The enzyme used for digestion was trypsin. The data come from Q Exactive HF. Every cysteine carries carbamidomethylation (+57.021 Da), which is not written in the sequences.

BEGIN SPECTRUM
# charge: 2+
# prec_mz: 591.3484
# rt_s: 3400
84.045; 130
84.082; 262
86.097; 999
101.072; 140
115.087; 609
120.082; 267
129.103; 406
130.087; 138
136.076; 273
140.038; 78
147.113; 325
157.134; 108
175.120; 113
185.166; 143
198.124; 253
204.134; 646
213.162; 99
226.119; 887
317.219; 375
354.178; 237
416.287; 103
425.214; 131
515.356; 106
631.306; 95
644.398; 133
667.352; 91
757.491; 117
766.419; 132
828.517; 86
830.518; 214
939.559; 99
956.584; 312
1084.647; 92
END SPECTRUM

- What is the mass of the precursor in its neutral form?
  Applying (m/z − 1.00728) × 2 yields 1180.682 Da.

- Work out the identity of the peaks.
  y1 +K (147.113); y2 +G (204.134); y3 +L (317.219); y4 +V (416.287); y5 +V (515.356); y6 +E (644.398); y7 +L (757.491); y8 +A (828.517); y9 +Q (956.584); y10 +Q (1084.647); b2 +PQ (226.119); b3 +Q (354.178); b4 +A (425.214); b6 +LE (667.352); b7 +V (766.419); y1-H2O (129.103); y1-NH3 (130.087); y9-NH3 (939.559); a2 (198.124); internal VL-CO (185.166); internal VL (213.162); E-H2O immonium (84.045); K-NH3 immonium (84.082); L/I immonium (86.097); Q immonium (101.072)

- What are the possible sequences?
  PQQALEVVLGK
Confidence: 99%